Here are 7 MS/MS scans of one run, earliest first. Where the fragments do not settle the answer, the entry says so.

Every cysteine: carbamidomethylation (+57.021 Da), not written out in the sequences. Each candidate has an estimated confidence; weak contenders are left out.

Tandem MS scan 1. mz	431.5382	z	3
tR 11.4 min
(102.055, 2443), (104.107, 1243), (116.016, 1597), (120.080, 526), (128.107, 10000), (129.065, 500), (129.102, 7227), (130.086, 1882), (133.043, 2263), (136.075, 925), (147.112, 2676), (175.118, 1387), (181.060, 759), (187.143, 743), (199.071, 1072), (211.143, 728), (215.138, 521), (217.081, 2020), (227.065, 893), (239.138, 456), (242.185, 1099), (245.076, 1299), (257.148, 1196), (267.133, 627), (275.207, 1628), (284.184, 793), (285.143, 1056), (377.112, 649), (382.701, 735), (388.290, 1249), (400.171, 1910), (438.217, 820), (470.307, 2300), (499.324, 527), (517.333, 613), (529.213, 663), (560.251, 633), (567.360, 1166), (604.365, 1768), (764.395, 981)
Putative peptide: (ac)-LEDECSELKK [0.90]
Molecular formula: C53H89N13O22S
Precursor mass error: -2.9 ppm
Matched intensity: 78%
Observed mass: 1291.593 Da
Peak labels: 102.055 Imm-E | 128.107 a1 | 129.102 y1-H2O | 130.086 y1-NH3 | 133.043 Imm-C(cam) | 147.112 y1 | 199.071 int. SE-H2O | 217.081 int. SE | 227.065 int. ED-H2O | 242.185 int. LK | 245.076 int. ED | 257.148 a2 | 267.133 b2-H2O | 275.207 y2 | 285.143 b2 | 377.112 int. ECS | 382.701 y6++ | 388.290 y3 | 400.171 b3 | 438.217 y7-H2O++ | 499.324 y4-H2O | 517.333 y4 | 529.213 b4 | 560.251 y9-H2O++ | 604.365 y5 | 764.395 y6

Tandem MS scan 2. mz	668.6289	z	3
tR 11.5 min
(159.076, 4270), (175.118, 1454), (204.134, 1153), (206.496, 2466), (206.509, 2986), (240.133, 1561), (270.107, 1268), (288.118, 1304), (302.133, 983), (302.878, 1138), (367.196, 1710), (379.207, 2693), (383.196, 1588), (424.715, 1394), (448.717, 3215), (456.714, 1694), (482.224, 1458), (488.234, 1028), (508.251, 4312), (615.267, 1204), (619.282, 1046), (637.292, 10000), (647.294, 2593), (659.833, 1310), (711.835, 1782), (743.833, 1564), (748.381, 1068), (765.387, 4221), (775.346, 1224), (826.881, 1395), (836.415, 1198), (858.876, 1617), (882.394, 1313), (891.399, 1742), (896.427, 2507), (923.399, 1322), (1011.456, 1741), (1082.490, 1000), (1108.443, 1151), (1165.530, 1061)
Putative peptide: SAETEKEM(ox)AN(deam)MKEEFGR [0.99]
Molecular formula: C81H130N22O33S2
Precursor mass error: +1.8 ppm
Matched intensity: 74%
Protein's organism: Mus musculus
Observed mass: 2002.865 Da
Peak labels: 159.076 b2 | 175.118 y1 | 270.107 b3-H2O | 288.118 b3 | 302.133 int. AET | 379.207 y3 | 383.196 y6++ | 448.717 y7++ | 488.234 int. ETEK | 508.251 y4 | 615.267 y10++ | 619.282 y5-H2O | 637.292 y5 | 647.294 prec-CH4SO+++ | 711.835 y12-CH4SO++ | 743.833 y12++ | 765.387 y6 | 775.346 b7 | 826.881 y14-CH4SO++ | 858.876 y14++ | 891.399 y15-CH4SO++ | 896.427 y7 | 923.399 y15++ | 1011.456 y8 | 1082.490 y9 | 1108.443 b10 | 1165.530 y10-CH4SO

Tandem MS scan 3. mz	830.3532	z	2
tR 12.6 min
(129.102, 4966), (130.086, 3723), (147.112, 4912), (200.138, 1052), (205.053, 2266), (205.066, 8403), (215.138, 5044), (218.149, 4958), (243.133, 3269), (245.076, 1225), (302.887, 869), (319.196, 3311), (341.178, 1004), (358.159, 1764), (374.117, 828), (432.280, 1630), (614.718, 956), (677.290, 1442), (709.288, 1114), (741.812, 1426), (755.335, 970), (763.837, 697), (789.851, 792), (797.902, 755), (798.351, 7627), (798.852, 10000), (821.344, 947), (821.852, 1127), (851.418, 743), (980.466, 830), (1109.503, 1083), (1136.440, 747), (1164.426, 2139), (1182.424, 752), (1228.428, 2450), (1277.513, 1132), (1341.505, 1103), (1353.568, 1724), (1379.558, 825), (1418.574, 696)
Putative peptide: LEDEEEM(ox)NAELTAK, carrying a sodium ion in place of a proton (+21.982 Da) at an undetermined site [0.40]
Observed mass: 1658.692 Da
Peak labels: 129.102 y1-H2O | 130.086 y1-NH3 | 147.112 y1 | 200.138 y2-H2O | 215.138 a2 | 218.149 y2 | 243.133 b2 | 319.196 y3 | 358.159 b3 | 374.117 int. EDE | 432.280 y4 | 677.290 y12-CH4SO++ | 709.288 y12++ | 798.351 prec-CH4SO++ | 798.852 prec-CH4SO++ 13C | 821.344 prec-H2O++ | 821.852 prec-H2O++ 13C | 980.466 y9-CH4SO | 1109.503 y10-CH4SO | 1164.426 b10-CH4SO | 1228.428 b10 | 1277.513 b11-CH4SO | 1341.505 b11 | 1353.568 y12-CH4SO

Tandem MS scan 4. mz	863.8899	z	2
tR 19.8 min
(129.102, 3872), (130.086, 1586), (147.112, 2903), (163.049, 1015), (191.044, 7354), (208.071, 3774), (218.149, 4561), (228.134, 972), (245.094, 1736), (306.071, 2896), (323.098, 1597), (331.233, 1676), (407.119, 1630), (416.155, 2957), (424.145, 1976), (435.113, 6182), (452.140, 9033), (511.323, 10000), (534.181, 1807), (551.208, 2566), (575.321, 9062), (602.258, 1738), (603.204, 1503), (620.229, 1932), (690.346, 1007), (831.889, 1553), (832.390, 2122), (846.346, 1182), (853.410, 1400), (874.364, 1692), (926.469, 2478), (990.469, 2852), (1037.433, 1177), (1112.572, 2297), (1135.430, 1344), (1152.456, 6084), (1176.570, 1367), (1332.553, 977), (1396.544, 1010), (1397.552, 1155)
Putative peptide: QGDEVSVHYDPM(ox)IAK and a sodium ion in place of a proton (+21.982 Da), position not fixed by the fragments [0.65]; else QGDEVSVHYDP(ox)MIAK with a sodium ion in place of a proton (+21.982 Da); the site is not settled [0.20]
Protein's organism: Mus musculus
Observed mass: 1725.765 Da
Peak labels under the best match: 129.102 y1-H2O | 130.086 y1-NH3 | 147.112 y1 | 218.149 y2 | 245.094 int. PM(ox) | 306.071 b3-NH3 | 323.098 b3 | 331.233 y3 | 416.155 int. HYD | 424.145 a4 | 435.113 b4-NH3 | 452.140 b4 | 511.323 y5-CH4SO | 534.181 b5-NH3 | 551.208 b5 | 575.321 y5 | 620.229 b6-H2O | 690.346 y6 | 831.889 prec-CH4SO++ | 832.390 prec-CH4SO++ 13C | 853.410 y7 | 874.364 b8 | 926.469 y8-CH4SO | 990.469 y8 | 1037.433 b9 | 1112.572 y10-CH4SO | 1135.430 b10-NH3 | 1152.456 b10 | 1176.570 y10 | 1332.553 b12-CH4SO | 1396.544 b12 | 1397.552 b12 13C

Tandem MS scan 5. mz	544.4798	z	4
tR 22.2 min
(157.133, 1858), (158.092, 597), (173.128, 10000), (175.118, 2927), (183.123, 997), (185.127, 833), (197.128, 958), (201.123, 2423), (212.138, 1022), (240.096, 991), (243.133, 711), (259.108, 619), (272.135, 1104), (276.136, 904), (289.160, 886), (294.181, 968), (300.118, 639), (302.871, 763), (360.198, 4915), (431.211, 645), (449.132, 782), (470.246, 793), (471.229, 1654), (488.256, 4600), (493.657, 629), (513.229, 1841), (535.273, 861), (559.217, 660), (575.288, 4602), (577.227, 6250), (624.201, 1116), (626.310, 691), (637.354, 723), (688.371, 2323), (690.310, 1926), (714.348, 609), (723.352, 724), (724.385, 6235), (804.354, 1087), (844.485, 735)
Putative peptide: KM(ox)EGDLNEMEIQLSQANR and an iron(III) ion in place of three protons (+52.911 Da), position not fixed by the fragments [0.90]
Observed mass: 2173.890 Da
Peak labels: 158.092 y1-NH3 | 173.128 int. LS-CO | 175.118 y1 | 201.123 int. LS | 212.138 b2-CH4SO | 243.133 int. EI | 259.108 b2-NH3 | 272.135 y2-NH3 | 276.136 b2 | 289.160 y2 | 360.198 y3 | 449.132 int. M(ox)EGD | 470.246 y4-H2O | 471.229 y4-NH3 | 488.256 y4 | 493.657 b8++ | 513.229 b5-CH4SO | 559.217 b5-H2O | 575.288 y5 | 577.227 b5 | 626.310 b6-CH4SO | 688.371 y6 | 690.310 b6 | 804.354 b7

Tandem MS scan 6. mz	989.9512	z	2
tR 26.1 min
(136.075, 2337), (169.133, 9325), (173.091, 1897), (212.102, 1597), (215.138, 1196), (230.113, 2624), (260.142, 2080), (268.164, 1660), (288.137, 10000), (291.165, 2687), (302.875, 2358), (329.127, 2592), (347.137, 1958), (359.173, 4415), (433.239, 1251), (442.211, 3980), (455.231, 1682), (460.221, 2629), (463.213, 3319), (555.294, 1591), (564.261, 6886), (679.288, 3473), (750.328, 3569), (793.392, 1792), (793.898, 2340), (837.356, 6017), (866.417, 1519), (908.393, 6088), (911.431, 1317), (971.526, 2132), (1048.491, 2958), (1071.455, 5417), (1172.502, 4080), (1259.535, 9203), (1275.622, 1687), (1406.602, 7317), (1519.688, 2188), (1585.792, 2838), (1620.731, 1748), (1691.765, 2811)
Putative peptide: (carb)-LMATLFSTYASADTGDSGK [0.70]
Observed mass: 1977.888 Da
Peak labels: 136.075 Imm-Y | 173.091 int. AT | 212.102 int. ASA-H2O | 215.138 int. TL | 230.113 int. ASA | 260.142 a2 | 288.137 b2 | 291.165 y3 | 359.173 b3 | 442.211 b4-H2O | 460.221 b4 | 463.213 y5 | 555.294 b5-H2O | 564.261 y6 | 679.288 y7 | 750.328 y8 | 837.356 y9 | 908.393 y10 | 1071.455 y11 | 1172.502 y12 | 1259.535 y13 | 1406.602 y14 | 1519.688 y15 | 1620.731 y16 | 1691.765 y17

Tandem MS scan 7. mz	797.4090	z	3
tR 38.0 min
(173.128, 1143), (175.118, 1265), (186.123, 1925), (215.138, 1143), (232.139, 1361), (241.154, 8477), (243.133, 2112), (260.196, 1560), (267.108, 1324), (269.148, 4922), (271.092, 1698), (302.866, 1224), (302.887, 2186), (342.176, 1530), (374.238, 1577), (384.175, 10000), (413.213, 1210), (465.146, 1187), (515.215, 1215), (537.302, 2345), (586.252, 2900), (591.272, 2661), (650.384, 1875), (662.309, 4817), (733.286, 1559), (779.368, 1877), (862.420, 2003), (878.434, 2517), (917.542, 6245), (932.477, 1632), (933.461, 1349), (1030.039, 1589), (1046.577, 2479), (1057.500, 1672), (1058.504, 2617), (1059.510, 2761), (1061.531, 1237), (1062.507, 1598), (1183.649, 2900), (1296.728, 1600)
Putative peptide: (+26)-IEDMAM(ox)LTFLHEPAVLYNLK [0.85]
Precursor mass error: -0.4 ppm
Matched intensity: 58%
Observed mass: 2389.205 Da
Peak labels: 215.138 int. LT | 241.154 a2 | 260.196 y2 | 267.108 int. HE | 269.148 b2 | 374.238 y3 | 384.175 b3 | 465.146 int. DMAM(ox) | 515.215 b4 | 537.302 y4 | 586.252 b5 | 650.384 y5 | 733.286 b6 | 917.542 y8 | 1046.577 y9 | 1057.500 b18-NH3++ | 1061.531 y18++ | 1183.649 y10 | 1296.728 y11

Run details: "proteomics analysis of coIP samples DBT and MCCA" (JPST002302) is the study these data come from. Taxonomy: Mus musculus. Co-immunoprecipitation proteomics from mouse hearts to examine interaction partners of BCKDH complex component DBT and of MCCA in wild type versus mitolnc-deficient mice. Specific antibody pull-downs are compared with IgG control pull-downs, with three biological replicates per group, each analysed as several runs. Proteolytic enzyme: trypsin. These are HCD spectra acquired on Q Exactive.